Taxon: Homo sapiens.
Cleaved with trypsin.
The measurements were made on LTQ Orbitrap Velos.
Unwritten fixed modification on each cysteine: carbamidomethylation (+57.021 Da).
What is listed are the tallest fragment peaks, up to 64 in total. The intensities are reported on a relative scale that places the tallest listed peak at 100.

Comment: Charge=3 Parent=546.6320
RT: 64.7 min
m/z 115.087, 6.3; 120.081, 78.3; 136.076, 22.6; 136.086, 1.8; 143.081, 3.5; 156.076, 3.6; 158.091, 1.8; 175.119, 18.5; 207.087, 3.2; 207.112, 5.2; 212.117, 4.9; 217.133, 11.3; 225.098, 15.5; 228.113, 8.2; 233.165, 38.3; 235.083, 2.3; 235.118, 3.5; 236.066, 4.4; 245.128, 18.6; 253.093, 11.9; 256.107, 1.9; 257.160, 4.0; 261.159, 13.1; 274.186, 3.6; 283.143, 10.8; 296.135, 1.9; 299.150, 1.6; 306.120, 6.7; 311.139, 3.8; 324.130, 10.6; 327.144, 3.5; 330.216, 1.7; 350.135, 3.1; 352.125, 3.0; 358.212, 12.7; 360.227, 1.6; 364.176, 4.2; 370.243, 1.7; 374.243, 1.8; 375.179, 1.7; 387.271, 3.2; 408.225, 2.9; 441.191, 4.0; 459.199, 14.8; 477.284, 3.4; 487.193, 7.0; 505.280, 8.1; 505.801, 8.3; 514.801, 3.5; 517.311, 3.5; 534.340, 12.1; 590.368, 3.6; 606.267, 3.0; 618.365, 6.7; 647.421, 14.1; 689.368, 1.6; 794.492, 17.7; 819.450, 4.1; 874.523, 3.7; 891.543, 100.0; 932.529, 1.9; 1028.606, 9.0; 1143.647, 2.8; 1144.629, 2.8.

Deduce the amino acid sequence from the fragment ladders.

The precursor's neutral mass is 1636.874 Da, given m/z 546.6320 and charge 3+.

The y series is read from the C-terminus and starts from water plus a proton (19.018):
y1 175.119: +156.101 = R
y2 274.186: +99.067 = V
y3 387.271: +113.085 = L/I
y4 534.340: +147.069 = F
y5 647.421: +113.081 = L/I
y6 794.492: +147.071 = F
y7 891.543: +97.051 = P
y8 1028.606: +137.063 = H
How far from the last y ion to MH+? 609.28 = a gap that this step does not resolve

What the steps support is {609.28}HPFLFLVR; they leave the rest open. Each L may be isoleucine.

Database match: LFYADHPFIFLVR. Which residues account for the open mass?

- LFYAD: calculated 609.280, observed 609.28
Its calculated mass is 1636.877 Da, and the precursor gives 1636.874.

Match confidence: secure
Assignments:
- y7, 891.543
- immonium F, 120.081
- a2, 233.165
- immonium Y, 136.076
- int(PF), 245.128
- y1, 175.119
- y6, 794.492
- int(DH-CO), 225.098
- y5, 647.421
- b2, 261.159
- int(PFI), 358.212
- y4, 534.340
- int(DH), 253.093
- int(PF-CO), 217.133
- int(FY-CO), 283.143
- int(ADH), 324.130
- y8, 1028.606
- int(PFIF), 505.280
- int(YADH), 487.193
- int(PFIFL), 618.365
- y2-NH3, 257.160
- int(FY), 311.139
- y7-NH3, 874.523
- y2, 274.186
- y4-NH3, 517.311
- y8++, 514.801
- int(HP), 235.118
- y3, 387.271
- int(YAD), 350.135
- int(FIF), 408.225
- int(IFL), 374.243
- y1-NH3, 158.091
- y3-NH3, 370.243
- y11++, 689.368
- int(FLV), 360.227